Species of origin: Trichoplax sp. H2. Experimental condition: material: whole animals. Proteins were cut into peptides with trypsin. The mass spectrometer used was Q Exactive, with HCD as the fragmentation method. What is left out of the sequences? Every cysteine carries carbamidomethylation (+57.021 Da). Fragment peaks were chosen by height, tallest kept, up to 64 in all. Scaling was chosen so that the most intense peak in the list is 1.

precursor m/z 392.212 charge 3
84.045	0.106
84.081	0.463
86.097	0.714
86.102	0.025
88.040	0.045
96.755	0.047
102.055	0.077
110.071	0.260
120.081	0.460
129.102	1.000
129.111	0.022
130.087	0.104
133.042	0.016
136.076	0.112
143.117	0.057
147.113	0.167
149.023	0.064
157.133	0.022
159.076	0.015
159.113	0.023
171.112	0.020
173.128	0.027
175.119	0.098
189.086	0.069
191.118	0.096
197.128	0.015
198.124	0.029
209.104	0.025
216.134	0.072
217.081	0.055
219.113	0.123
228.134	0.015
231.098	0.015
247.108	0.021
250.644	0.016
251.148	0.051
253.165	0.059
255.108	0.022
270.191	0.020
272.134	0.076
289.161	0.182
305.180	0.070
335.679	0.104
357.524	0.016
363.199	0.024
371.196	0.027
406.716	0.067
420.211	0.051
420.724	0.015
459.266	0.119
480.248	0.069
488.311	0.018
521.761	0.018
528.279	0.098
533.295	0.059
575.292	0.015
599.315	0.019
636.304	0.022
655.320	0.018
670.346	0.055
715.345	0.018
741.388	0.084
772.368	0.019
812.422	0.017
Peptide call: SKFAAHLDGTK
Confidence: high, 99%
Modifications: none
Calculated monoisotopic mass: 1173.6142 Da
Backbone bonds with an ion: 8 of 10
Protein match: Aminopeptidase (TRIADDRAFT_22803, B3RRX5)
Protein positions: 690-700
Observed mass: 1173.614 Da
Labelled peaks:
imm. K-17	84.081
imm. L/I	86.097
imm. D	88.040
imm. H	110.071
imm. F	120.081
y1-18	129.102
y1-17	130.087
y1	147.113
int(GT)	159.076
int(FA-28)	191.118
b2-18	198.124
int(AH)	209.104
b2	216.134
int(FA)	219.113
int(HL)	251.148
y3	305.180
y6(2+)	335.679
b3	363.199
y7(2+)	371.196
y8(2+)	406.716
y4	420.211
y9(2+)	480.248
y5	533.295
y6	670.346
y7	741.388
y8	812.422